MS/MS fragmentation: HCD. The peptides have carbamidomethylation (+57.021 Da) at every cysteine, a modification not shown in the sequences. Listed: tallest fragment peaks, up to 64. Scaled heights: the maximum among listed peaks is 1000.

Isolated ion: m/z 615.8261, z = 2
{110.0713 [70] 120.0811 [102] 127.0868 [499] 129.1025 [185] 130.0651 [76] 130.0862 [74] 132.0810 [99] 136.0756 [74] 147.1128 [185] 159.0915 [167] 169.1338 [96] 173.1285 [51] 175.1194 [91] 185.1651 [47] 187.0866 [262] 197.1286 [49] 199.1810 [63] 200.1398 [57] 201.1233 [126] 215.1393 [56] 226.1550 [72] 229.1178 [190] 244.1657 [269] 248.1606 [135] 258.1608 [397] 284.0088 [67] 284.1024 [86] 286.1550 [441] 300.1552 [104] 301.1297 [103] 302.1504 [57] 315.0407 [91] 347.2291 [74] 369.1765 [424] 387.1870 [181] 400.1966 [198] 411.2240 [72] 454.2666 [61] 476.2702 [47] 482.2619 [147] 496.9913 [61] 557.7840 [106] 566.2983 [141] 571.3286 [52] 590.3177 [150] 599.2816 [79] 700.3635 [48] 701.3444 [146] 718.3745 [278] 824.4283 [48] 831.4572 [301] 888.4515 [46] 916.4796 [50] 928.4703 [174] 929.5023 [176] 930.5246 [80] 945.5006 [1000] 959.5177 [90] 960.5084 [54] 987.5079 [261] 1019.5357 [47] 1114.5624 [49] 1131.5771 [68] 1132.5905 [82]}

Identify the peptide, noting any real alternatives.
{"VWNLQNEVTK": "confident"}

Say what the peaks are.
129.10 = y(1)-18, 130.09 = y(1)-17, 147.11 = y(1), 159.09 = W immonium, 173.13 = int. VT-28, 201.12 = int. VT, 229.12 = int. EV, 248.16 = y(2), 258.16 = a(2), 286.16 = b(2), 301.13 = int. WN, 347.23 = y(3), 400.20 = b(3), 476.27 = y(4), 557.78 = y(9)-17^2, 566.30 = y(9)^2, 590.32 = y(5), 700.36 = y(6)-18, 701.34 = y(6)-17, 718.37 = y(6), 831.46 = y(7), 928.47 = y(8)-17, 945.50 = y(8), 1114.56 = y(9)-17, 1131.58 = y(9), 1132.59 = y(9) 13C

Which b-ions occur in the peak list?
b2 and b3.

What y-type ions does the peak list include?
y1, y2, y3, y4, y5, y6, y7, y8 and y9.

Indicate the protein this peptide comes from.
Pre-mRNA-processing-splicing factor 8 (PRPF8, Q6P2Q9), residues 1213 to 1222.

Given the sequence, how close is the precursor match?
Computed m/z 615.8275, giving -2.3 ppm error.